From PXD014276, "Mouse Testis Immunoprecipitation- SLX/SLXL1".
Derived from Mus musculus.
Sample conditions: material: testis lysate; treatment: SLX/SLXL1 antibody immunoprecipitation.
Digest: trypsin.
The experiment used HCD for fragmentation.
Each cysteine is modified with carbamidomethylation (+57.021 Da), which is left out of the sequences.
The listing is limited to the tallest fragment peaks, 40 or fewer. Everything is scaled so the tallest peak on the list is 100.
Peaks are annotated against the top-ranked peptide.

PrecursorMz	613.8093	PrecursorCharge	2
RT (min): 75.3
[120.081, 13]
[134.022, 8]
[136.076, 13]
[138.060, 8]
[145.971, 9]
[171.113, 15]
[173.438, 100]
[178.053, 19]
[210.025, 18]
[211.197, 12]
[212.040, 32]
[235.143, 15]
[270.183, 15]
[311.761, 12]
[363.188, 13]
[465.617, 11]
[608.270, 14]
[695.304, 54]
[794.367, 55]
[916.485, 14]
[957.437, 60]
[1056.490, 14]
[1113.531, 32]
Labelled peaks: 363.188: y3 +TDK; 608.270: y5 +NM; 695.304: y6 +S; 794.367: y7 +V; 957.437: y8 +Y; 1056.490: y9 +V; 1113.531: y10 +G; 171.113: b2 +IG; 270.183: b3 +V; 136.076: Y immonium
Proposed peptide: IGVYVSNMTDK
Confidence in the match: 99%
Calculated mass: 1225.6013 Da
Error: +2.3 ppm
Intensity explained: 51%
Bonds covered: 7 of 10
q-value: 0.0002
From protein: IQ motif and ubiquitin-like domain-containing protein (Iqub, Q8CDK3)
Taxon: Mus musculus
Residues the ladder does not order: N7-M8, T9-K11